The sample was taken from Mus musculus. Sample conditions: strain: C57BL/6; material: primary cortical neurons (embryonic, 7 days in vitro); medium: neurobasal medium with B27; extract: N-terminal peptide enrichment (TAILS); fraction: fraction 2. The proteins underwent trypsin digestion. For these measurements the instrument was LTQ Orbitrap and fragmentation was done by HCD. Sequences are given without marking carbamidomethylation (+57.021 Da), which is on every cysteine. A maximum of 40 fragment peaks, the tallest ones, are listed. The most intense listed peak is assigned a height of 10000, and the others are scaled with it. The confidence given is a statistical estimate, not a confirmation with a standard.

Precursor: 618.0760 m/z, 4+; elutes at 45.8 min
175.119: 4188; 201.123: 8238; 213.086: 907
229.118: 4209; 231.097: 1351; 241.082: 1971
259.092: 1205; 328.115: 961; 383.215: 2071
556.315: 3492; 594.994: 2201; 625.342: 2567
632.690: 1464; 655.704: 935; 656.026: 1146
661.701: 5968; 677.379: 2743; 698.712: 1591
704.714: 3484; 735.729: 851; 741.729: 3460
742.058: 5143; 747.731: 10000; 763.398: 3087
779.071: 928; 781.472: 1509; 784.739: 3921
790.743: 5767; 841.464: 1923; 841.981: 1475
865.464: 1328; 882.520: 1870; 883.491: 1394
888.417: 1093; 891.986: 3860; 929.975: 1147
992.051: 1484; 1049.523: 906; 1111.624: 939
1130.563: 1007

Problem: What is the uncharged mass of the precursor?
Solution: In daltons, 2468.275, from (m/z − 1.00728) × 4.

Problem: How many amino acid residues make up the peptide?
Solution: Residues: 21.

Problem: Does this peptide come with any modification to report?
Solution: Yep: dimethylation on K8 and dimethylation on K16.

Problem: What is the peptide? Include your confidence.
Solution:
1) VEEESITK[Dimethyl]GDLETQTK[Dimethyl]LEHAR: 90%

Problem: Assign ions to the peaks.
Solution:
y1: 175.12
a2: 201.12
int. ET-18: 213.09
b2: 229.12
int. ET: 231.10
int. EE-18: 241.08
int. EE: 259.09
y3: 383.22
y9(2+): 556.32
y15(3+): 594.99
y5: 625.34
y16(3+): 632.69
y17(3+): 661.70
y11(2+): 677.38
y18(3+): 704.71
b19(3+): 742.06
y19(3+): 747.73
y13(2+): 763.40
y6: 781.47
y20(3+): 790.74
y14(2+): 841.46
y7: 882.52
y15(2+): 891.99
y17(2+): 992.05
y9: 1111.62

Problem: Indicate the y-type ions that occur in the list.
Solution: y1, y3, y5, y6, y7, y9, y11, y13, y14, y15, y16, y17, y18, y19 and y20.

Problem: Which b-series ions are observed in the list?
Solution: b2 and b19.